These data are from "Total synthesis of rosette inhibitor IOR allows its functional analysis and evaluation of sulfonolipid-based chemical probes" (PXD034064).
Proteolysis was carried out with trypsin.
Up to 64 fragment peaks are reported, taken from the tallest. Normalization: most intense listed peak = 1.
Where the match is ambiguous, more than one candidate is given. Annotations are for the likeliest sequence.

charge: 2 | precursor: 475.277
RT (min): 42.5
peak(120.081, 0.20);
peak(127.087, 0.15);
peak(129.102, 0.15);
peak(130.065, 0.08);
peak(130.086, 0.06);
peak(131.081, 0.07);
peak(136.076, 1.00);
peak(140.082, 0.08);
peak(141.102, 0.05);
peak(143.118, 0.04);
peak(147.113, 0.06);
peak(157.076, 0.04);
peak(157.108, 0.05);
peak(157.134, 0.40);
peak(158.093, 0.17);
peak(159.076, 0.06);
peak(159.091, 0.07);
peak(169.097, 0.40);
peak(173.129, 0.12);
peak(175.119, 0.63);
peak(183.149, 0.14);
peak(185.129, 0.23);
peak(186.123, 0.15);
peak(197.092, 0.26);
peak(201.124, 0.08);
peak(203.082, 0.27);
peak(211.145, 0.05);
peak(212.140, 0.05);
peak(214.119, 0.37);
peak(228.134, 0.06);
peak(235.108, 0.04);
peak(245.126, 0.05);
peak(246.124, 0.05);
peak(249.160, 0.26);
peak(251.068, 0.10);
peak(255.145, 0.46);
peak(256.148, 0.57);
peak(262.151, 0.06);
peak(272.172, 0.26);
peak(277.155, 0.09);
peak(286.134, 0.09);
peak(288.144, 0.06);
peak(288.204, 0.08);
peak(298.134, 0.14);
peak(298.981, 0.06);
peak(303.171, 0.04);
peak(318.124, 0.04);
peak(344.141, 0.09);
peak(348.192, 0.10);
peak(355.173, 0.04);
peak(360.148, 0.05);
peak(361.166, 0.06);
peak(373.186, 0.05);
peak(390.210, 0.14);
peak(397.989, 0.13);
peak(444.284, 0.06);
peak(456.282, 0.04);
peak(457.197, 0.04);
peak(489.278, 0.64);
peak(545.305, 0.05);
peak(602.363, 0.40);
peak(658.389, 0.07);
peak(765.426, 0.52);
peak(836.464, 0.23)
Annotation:
136.08 imm. Y
157.11 y1-H2O
157.13 a2
158.09 y1-NH3
175.12 y1
185.13 b2
228.13 internal VQ
235.11 internal AY
245.13 y2-NH3
249.16 internal YI-CO
262.15 y2
277.16 internal YI
348.19 b3
373.19 y3-NH3
390.21 y3
489.28 y4
602.36 y5
765.43 y6
836.46 y7
Peptide: LAYIVQSR
Assignment confidence: confident, 99%
Mods: none | Calculated mass: 948.5393 Da | Intensity explained: 48% | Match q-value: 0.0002 | Protein's organism: Salpingoeca rosetta | Observed mass: 948.539 Da | Order not fixed by the main ion series: none